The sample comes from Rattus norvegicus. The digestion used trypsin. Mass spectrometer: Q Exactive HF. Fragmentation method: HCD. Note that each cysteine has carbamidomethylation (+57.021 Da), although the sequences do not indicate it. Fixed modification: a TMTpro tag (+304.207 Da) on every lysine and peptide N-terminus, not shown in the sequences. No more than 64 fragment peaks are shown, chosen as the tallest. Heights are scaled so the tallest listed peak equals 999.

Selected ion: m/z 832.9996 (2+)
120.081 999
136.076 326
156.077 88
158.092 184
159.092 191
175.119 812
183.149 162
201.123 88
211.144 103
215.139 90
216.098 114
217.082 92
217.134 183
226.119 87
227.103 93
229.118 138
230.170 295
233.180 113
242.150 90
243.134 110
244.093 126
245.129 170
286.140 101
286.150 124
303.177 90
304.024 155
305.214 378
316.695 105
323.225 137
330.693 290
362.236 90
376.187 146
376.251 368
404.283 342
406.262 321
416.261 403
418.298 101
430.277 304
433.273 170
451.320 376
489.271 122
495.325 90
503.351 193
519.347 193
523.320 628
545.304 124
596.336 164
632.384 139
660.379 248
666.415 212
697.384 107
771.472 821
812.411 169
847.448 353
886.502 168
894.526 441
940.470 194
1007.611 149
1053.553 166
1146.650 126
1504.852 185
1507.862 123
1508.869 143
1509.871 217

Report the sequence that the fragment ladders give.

The precursor at m/z 832.9996 with charge 2+ has a neutral mass of 1663.985 Da.

Series: y; read from: C-terminus; start: water plus a proton (19.018):
y1 175.119: +156.101 = R
y2 303.177: +128.058 = Q
y3 416.261: +113.084 = L/I
y4 545.304: +129.043 = E
y6 771.472: +226.168 = tentatively L/I + L/I
y7 886.502: +115.030 = D
y9 1146.650: +260.148 = a gap, perhaps F + L/I
End of the y ladder to MH+: 518.34 = a gap, perhaps L/I + T, after taking off the terminal +304.21

Start at 1.007 (a proton) and follow the b series from the N-terminus:
b1 406.262: +405.255 = T with the terminal +304.21
b2 519.347: +113.085 = L/I
b3 666.415: +147.068 = F
b5 894.526: +228.111 = a gap, perhaps D + L/I, or E + V, or M + P
b6 1007.611: +113.085 = L/I

b 666.415 plus y 886.502 differs from the neutral mass plus two protons by 113.08 = L/I
b 1007.611 plus y 545.304 differs from the neutral mass plus two protons by 113.08 = L/I

The match is TIFLDLIELQR (calculated mass 1663.983 Da). Caveat: nothing in these steps tells L from I.

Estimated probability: 99%
Ions assigned:
- immonium F, 120.081
- y1-17, 158.092
- y1, 175.119
- y2-17, 286.150
- y2, 303.177
- cleaved tag, 305.214
- int FLD, 376.187
- b1, 406.262
- y3, 416.261
- int IFLD, 489.271
- b2, 519.347
- y4, 545.304
- b3, 666.415
- y6, 771.472
- y7, 886.502
- b5, 894.526
- b6, 1007.611
- y9, 1146.650